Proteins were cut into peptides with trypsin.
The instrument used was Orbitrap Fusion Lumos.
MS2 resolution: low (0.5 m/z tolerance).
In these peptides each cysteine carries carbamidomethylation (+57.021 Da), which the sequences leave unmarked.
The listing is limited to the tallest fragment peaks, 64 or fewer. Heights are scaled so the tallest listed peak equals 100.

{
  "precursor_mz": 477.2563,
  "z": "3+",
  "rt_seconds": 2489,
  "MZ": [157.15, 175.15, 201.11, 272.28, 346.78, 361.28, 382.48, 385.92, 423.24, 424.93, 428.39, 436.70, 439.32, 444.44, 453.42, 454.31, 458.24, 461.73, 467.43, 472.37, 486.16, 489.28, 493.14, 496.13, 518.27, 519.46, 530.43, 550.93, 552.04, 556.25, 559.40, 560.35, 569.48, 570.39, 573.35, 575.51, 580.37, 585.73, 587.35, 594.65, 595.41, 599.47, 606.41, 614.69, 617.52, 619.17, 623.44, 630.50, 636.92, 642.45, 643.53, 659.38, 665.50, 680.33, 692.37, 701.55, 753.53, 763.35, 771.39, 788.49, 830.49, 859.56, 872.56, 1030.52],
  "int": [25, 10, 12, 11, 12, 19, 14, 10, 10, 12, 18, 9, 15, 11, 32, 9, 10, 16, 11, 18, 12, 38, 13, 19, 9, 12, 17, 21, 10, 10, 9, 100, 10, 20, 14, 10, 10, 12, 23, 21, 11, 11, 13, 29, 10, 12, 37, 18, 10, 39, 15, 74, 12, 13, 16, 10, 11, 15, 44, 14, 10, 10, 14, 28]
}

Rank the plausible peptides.
ALSKGNAEVAQWR
Estimated probability: 99%

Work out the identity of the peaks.
  157.15 a2 or y1-H2O
  175.15 y1
  272.28 b3
  361.28 y2
  439.32 b5-H2O
  489.28 y3
  560.35 y4
  623.44 y11++
  642.45 b7
  643.53 b7 13C
  659.38 y5
  771.39 b8
  788.49 y6
  859.56 y7
  1030.52 y9

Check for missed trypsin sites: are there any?
No cut occurred after K4, so the count is 1.